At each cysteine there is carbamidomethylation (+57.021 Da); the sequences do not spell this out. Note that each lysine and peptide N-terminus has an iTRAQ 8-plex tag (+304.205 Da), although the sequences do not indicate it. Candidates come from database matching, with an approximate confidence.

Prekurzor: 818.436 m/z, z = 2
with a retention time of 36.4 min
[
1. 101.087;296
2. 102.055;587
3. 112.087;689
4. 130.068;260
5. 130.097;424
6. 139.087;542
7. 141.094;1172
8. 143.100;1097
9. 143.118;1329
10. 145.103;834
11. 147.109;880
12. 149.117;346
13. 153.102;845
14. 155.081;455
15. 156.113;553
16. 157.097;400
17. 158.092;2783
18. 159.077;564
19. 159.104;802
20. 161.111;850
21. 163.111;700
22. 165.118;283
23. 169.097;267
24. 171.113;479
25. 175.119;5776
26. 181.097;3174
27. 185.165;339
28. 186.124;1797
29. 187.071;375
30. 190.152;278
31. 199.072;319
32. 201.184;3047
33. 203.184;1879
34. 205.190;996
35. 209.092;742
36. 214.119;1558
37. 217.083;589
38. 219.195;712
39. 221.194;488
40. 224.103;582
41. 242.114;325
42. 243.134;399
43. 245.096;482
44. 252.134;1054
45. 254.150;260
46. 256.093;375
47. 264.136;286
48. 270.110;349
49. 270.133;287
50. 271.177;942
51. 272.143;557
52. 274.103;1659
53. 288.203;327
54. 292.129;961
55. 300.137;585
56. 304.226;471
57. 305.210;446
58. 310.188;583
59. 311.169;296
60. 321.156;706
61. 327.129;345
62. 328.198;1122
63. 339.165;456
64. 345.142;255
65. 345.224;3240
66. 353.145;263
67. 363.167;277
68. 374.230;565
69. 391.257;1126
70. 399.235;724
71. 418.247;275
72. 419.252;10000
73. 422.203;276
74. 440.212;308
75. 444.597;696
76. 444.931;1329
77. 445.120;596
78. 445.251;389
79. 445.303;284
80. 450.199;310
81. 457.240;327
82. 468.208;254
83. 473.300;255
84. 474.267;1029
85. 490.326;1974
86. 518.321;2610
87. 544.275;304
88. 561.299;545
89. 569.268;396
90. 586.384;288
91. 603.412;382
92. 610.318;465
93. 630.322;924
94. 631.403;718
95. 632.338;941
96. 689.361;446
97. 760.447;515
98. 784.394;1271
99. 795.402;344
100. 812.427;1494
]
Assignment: NVIEPM(ox)ASEGLR (prob. 99%)
Monoisotopic mass: 1634.8605 Da
Cleavages seen: 10 of 11
Measured neutral mass: 1634.857 Da
Peak identities: y1 = 175.119, y2 = 288.203, y3 = 345.224, y4 = 474.267, y5 = 561.299, y6 = 632.338, b1 = 419.252, b2 = 518.321, b3 = 631.403, b4 = 760.447, y1-NH3 = 158.092, y2-NH3 = 271.177, y3-NH3 = 328.198, y4-NH3 = 457.240, y5-NH3 = 544.275, y8-CH4SO = 812.427, a1 = 391.257, a2 = 490.326, a3 = 603.412, int(SEG-H2O) = 256.093, int(SEG) = 274.103, int(ASEG) = 345.142, Imm-E = 102.055, Imm-R-NH3 = 112.087, tag ion = 305.210

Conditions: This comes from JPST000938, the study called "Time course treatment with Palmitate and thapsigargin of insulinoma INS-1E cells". Material from Rattus rattus was analysed. Recorded for this sample: material: INS-1E insulinoma cells; strain: INS-1E. Digestion of the proteins employed trypsin. Run on LTQ Orbitrap Velos, fragmented with HCD.